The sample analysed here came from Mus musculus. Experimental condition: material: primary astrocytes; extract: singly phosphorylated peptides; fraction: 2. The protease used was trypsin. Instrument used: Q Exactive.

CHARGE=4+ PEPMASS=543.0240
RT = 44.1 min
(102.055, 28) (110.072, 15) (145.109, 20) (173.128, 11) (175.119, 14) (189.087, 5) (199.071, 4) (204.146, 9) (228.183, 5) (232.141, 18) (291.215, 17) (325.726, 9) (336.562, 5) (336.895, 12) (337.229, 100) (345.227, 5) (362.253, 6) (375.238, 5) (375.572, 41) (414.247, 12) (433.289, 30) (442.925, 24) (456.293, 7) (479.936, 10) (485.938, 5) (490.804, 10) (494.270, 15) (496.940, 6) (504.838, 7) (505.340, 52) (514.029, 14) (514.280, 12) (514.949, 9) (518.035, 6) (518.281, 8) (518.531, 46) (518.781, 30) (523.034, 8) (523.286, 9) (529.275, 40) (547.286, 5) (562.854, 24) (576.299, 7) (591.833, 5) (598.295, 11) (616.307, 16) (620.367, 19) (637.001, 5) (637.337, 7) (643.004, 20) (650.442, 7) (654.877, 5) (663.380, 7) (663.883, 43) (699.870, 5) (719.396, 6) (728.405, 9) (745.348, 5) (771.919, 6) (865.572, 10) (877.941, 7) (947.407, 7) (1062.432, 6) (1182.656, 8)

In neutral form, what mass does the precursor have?
A neutral mass of 2168.067 Da follows from (m/z − 1.00728) × 4.

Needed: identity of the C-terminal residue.
Lysine (K)

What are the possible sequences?
(+144.10)-SLS(+79.97)DSESDDSK(+144.10)SK(+144.10)K(+144.10)
P(correct): 0.85
Other candidates: (+144.10)-SLSDS(+79.97)ESDDSK(+144.10)SK(+144.10)K(+144.10), 0.10

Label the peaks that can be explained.
291.22	y1
650.44	y3
325.73	y3^2
505.34	y5^2
337.23	y5^3
562.85	y6^2
375.57	y6^3
620.37	y7^2
663.88	y8^2
442.93	y8^3
728.41	y9^2
485.94	y9^3
771.92	y10^2
514.95	y10^3
232.14	b1
345.23	b2
654.88	y8-H2O^2
719.40	y9-H2O^2
414.25	b3-H3PO4
529.28	b4-H3PO4
616.31	b5-H3PO4
745.35	b6-H3PO4
947.41	b8-H3PO4
1062.43	b9-H3PO4
204.15	a1
518.53	prec-H3PO4^4
102.06	immonium E
145.11	cleaved tag
518.78	prec-H3PO4^4 iso1

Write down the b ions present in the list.
b1 and b2.

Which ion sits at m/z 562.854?
The peak at m/z 562.854 comes from y6^2, that is, the last 6 residues (DSKSKK), charge 2+.